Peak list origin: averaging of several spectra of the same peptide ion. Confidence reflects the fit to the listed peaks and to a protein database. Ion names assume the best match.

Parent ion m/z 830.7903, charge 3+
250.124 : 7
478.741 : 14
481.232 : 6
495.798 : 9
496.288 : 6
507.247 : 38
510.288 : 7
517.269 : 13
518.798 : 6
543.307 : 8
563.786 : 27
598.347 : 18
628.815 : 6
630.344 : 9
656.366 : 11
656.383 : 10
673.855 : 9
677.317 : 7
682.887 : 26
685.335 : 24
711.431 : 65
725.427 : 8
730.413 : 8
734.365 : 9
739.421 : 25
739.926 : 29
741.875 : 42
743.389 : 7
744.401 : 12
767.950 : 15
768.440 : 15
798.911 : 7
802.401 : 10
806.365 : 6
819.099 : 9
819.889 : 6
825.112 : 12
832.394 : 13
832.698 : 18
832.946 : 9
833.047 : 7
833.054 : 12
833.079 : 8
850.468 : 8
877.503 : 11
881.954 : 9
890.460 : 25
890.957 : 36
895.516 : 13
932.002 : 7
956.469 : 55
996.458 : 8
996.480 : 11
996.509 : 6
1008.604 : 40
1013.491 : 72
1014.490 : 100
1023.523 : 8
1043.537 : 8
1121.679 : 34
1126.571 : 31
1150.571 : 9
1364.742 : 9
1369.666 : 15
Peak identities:
m/z 517.269: y4
m/z 630.344: y5 +L
m/z 744.401: y6 +N
m/z 956.469: y8 +PD
m/z 478.741: y8^2
m/z 1013.491: y9 +G
m/z 507.247: y9^2
m/z 1126.571: y10 +L
m/z 563.786: y10^2
m/z 1369.666: y12 +N[Deamidated]Q
m/z 685.335: y12^2
m/z 741.875: y13^2 +I
m/z 890.460: y16^2 +PSI
m/z 598.347: b5
m/z 711.431: b6 +L
m/z 895.516: b8 +PS
m/z 1008.604: b9 +I
m/z 1121.679: b10 +I
m/z 1364.742: b12 +N[Deamidated]Q
m/z 682.887: b12^2
m/z 739.421: b13^2 +L
m/z 767.950: b14^2 +G
m/z 996.480: y9-NH3
m/z 832.946: y15-H2O^2
m/z 881.954: y16-NH3^2
m/z 877.503: b8-H2O
m/z 495.798: b9-H2O^2
m/z 496.288: b9-NH3^2
m/z 730.413: b13-H2O^2
m/z 825.112: parent-NH3^3
m/z 739.926: b13^2+i
m/z 768.440: b14^2+i
m/z 890.957: y16^2+i
What it could be:
1. KLQDLLPSIIN[Deamidated]QLGPDNLDNLR (0.50)
2. KLQDLLPSIINQ[Deamidated]LGPDNLDNLR (0.45)
These differ only in where the modification sits.

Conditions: Organism: Zea mays. Fragmentation technique: CID.